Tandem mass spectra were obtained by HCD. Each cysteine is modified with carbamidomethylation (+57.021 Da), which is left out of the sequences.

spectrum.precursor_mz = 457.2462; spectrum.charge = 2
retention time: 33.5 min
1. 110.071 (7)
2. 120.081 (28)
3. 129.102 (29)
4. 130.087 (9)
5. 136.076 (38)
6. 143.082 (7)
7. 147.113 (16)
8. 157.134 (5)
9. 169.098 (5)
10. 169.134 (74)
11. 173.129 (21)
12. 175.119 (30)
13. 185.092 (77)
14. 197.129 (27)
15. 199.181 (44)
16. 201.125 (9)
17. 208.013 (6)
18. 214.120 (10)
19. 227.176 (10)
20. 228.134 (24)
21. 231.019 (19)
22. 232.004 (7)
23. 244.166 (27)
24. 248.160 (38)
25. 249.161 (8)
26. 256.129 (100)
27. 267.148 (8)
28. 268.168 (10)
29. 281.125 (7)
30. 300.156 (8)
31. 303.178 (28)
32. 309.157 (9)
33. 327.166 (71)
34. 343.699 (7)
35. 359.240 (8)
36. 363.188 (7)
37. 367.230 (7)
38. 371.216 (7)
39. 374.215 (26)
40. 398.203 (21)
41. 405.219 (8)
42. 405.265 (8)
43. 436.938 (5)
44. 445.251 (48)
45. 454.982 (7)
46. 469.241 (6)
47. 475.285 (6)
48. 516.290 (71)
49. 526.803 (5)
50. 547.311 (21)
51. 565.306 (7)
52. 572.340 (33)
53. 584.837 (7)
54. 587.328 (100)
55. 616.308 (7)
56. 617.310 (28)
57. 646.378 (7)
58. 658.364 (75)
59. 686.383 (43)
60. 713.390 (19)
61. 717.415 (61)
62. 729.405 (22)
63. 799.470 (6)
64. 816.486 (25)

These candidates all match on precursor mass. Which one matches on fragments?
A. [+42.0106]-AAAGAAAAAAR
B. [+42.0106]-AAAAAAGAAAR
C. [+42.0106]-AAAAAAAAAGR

The answer is [+42.0106]-AAAAAAAAAGR, option C. b and y ions matched in the spectrum: 5 for A, 11 for B and 13 for C.

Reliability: 99%
Fragment matches: [(143.08, "internal AA"), (175.12, "y1"), (185.09, "b2"), (214.12, "internal AAA"), (228.13, "a3"), (256.13, "b3"), (303.18, "y3"), (309.16, "b4-H2O"), (327.17, "b4"), (374.22, "y4"), (398.20, "b5"), (445.25, "y5"), (469.24, "b6"), (516.29, "y6"), (587.33, "y7"), (658.36, "y8"), (729.41, "y9")]